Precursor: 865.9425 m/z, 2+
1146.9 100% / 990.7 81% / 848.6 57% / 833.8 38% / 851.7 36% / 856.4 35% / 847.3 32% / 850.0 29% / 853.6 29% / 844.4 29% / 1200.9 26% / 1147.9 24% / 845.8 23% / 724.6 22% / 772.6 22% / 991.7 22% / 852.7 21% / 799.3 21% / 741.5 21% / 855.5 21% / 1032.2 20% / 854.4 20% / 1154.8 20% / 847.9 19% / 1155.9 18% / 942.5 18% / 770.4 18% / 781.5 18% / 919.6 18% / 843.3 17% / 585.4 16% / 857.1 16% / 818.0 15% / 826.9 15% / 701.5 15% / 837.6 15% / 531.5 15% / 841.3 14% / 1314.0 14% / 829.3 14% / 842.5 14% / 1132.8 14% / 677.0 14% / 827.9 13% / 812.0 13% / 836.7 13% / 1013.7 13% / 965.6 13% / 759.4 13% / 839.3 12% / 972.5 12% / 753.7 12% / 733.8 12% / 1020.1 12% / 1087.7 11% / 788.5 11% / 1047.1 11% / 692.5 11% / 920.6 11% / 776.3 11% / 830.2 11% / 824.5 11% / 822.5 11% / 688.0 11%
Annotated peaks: y5+ 531.5; y7+ +GI 701.5; y8+ +A 772.6; y9+ +M(ox) 919.6; y10+ +A 990.7; y12+ +GV 1146.9; b5+ 585.4; b7+ +GV 741.5; b11+ 1087.7; b12+ +I 1200.9; b13+ +I 1314.0; b7-NH3+ 724.6; b9-NH3+ 942.5; b10-NH3+ 1013.7; precursor-H2O++ 857.1; y9+ M+1 920.6; y10+ M+1 991.7; y12+ M+1 1147.9
Assignment: IDENIGVAM(ox)AGIIADGR - high
Precursor mass error: +2.1 ppm; Explained intensity: 35%; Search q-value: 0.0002; Taxon: Selaginella moellendorffii; Neutral mass: 1729.870 Da

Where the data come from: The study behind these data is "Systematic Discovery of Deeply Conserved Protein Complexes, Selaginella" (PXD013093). organism=Selaginella moellendorffii. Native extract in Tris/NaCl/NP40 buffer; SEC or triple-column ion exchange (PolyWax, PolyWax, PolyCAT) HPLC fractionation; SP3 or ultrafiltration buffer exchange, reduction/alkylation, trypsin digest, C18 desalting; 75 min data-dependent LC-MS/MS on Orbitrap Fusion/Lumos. The sample: run type: fraction series; material: green tissue; extract: native protein extract, size exclusion chromatography; fraction: SEC fraction 06. The peptides result from digestion with trypsin. Recorded on Orbitrap Fusion Lumos. MS2 resolution: low (0.5 m/z tolerance).